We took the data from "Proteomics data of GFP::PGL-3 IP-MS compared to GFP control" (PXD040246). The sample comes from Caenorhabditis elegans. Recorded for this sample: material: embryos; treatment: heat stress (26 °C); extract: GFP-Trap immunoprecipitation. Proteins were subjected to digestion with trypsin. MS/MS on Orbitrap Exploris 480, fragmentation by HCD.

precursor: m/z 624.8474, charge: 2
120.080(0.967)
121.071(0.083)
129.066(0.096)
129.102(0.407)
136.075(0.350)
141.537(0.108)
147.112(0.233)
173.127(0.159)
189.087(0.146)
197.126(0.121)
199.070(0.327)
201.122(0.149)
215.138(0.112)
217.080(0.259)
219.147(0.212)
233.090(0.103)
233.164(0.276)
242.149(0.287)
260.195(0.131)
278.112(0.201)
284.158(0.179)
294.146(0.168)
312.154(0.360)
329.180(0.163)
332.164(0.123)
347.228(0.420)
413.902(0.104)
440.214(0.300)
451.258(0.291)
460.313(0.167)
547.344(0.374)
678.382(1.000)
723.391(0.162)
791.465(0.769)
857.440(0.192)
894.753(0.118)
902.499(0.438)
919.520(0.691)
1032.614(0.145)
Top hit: ESIQIMSISLK (prob. 99%)
Modifications: none; Mass error: +0.6 ppm; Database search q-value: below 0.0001; From protein: peptidylprolyl isomerase (cyn-15, Q9U1Q3); Position in protein: 619-629; Organism: Caenorhabditis elegans; Observed mass: 1247.680 Da; Residues whose order the peaks leave open: E1-S2
Peak labels: y1-H2O 129.102, y1 147.112, int. SI-CO 173.127, a2 189.087, b2-H2O 199.070, int. SI 201.122, b2 217.080, int. IQ 242.149, y2 260.195, b3-H2O 312.154, int. SIQ 329.180, int. IMS 332.164, y3 347.228, b4-H2O 440.214, y8-H2O 2+ 451.258, y4 460.313, y5 547.344, y6 678.382, y7 791.465, y8-NH3 902.499, y8 919.520, y9 1032.614